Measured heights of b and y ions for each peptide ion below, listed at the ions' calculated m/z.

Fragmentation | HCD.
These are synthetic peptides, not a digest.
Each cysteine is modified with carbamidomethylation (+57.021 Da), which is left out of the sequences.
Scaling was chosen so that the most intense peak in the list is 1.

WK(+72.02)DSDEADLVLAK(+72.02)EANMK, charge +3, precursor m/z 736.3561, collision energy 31
picco 147.113: 0.35 y1
picco 232.120: 0.03 y4^2+
picco 278.153: 0.20 y2
picco 352.648: 0.01 b5^2+
picco 387.203: 0.29 b2
picco 392.196: 0.37 y3
picco 396.700: 0.17 y6^2+
picco 417.169: 0.10 b6^2+
picco 432.218: 0.11 y7^2+
picco 452.688: 0.14 b7^2+
picco 463.233: 0.21 y4
picco 488.760: 0.08 y8^2+
picco 502.230: 0.16 b3
picco 510.201: 0.14 b8^2+
picco 566.743: 0.26 b9^2+
picco 589.262: 0.08 b4
picco 592.276: 0.40 y5
picco 616.278: 0.03 b10^2+
picco 672.820: 0.02 b11^2+
picco 704.289: 0.27 b5
picco 792.392: 0.59 y6
picco 833.331: 0.28 b6
picco 863.429: 0.77 y7
picco 904.368: 0.10 b7
picco 976.513: 1.00 y8
picco 1019.395: 1.00 b8
picco 1075.582: 0.25 y9
picco 1132.479: 0.28 b9
picco 1188.666: 0.02 y10
picco 1231.548: 0.02 b10
picco 1344.632: 0.01 b11

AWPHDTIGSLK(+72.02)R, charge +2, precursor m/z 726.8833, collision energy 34
picco 175.119: 0.42 y1
picco 258.124: 0.24 b2
picco 549.799: 0.72 y9^2+
picco 575.351: 0.07 y4
picco 598.325: 0.85 y10^2+
picco 632.373: 0.37 y5
picco 745.457: 0.14 y6
picco 846.504: 0.46 y7
picco 961.531: 1.00 y8
picco 1098.590: 0.29 y9
picco 1195.643: 0.41 y10

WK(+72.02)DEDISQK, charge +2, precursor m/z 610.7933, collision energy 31
picco 147.113: 0.59 y1
picco 275.171: 0.17 y2
picco 362.203: 0.56 y3
picco 387.203: 0.52 b2
picco 430.195: 0.02 b6^2+
picco 475.287: 0.40 y4
picco 502.230: 0.06 b3
picco 517.754: 0.08 y8^2+
picco 590.314: 0.17 y5
picco 631.272: 0.11 b4
picco 719.357: 0.37 y6
picco 746.299: 0.11 b5
picco 834.384: 1.00 y7
picco 859.383: 0.04 b6
picco 946.415: 0.01 b7
picco 1034.500: 0.30 y8

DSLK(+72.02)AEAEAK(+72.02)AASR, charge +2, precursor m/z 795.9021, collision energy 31
picco 175.119: 0.20 y1
picco 203.066: 0.11 b2
picco 262.151: 0.18 y2
picco 316.150: 0.13 b3
picco 333.188: 0.30 y3
picco 404.225: 0.21 y4
picco 438.233: 0.01 y8^2+
picco 494.235: 0.01 b9^2+
picco 516.266: 0.33 b4
picco 587.304: 0.05 b5
picco 594.293: 0.01 b10^2+
picco 604.341: 0.14 y5
picco 638.331: 0.01 y11^2+
picco 675.378: 0.25 y6
picco 716.346: 0.07 b6
picco 804.421: 0.18 y7
picco 875.458: 0.47 y8
picco 916.426: 0.02 b8
picco 1004.501: 0.50 y9
picco 1075.538: 1.00 y10
picco 1187.579: 0.01 b10
picco 1275.654: 0.18 y11
picco 1329.653: 0.01 b12
picco 1388.738: 0.01 y12

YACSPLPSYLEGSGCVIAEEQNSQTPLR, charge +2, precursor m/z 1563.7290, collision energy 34
picco 175.119: 0.59 y1
picco 235.108: 0.21 b2
picco 385.256: 0.73 y3
picco 395.138: 0.38 b3
picco 482.170: 0.18 b4
picco 486.303: 0.46 y4
picco 579.223: 0.29 b5
picco 614.362: 0.21 y5
picco 692.307: 0.20 b6
picco 701.394: 0.25 y6
picco 815.437: 0.33 y7
picco 943.496: 0.43 y8
picco 1072.538: 0.69 y9
picco 1201.581: 0.36 y10
picco 1218.079: 0.10 y22^2+
picco 1272.618: 1.00 y11
picco 1274.621: 0.14 y23^2+
picco 1385.702: 0.59 y12
picco 1484.770: 0.20 y13
picco 1701.823: 0.34 y15
picco 1845.876: 0.41 y17
picco 1974.919: 0.18 y18

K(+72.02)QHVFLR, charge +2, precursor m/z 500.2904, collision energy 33
picco 175.119: 1.00 y1
picco 288.203: 0.04 y2
picco 329.182: 0.04 b2
picco 336.203: 0.10 y5^2+
picco 435.271: 0.09 y3
picco 466.241: 0.06 b3
picco 534.340: 0.12 y4
picco 671.399: 0.25 y5
picco 799.457: 0.05 y6

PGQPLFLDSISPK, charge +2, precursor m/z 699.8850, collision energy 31
picco 147.113: 0.62 y1
picco 244.166: 0.69 y2
picco 283.140: 1.00 b3
picco 331.198: 0.26 y3
picco 380.193: 0.21 b4
picco 493.277: 0.17 b5
picco 531.314: 0.23 y5
picco 558.819: 0.05 y10^2+
picco 651.359: 0.02 y12^2+
picco 759.425: 0.18 y7
picco 906.493: 0.34 y8
picco 1019.577: 0.18 y9
picco 1116.630: 0.95 y10

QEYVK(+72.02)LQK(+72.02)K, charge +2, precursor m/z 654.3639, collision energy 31
picco 147.113: 1.00 y1
picco 258.108: 0.69 b2
picco 347.229: 0.41 y2
picco 394.747: 0.03 y5^2+
picco 421.172: 0.19 b3
picco 444.282: 0.06 y6^2+
picco 475.287: 0.24 y3
picco 588.372: 0.45 y4
picco 590.335: 0.13 y8^2+
picco 720.356: 0.03 b5
picco 788.488: 0.70 y5
picco 887.556: 0.33 y6
picco 1050.619: 0.28 y7
picco 1161.615: 0.14 b8
picco 1179.662: 0.04 y8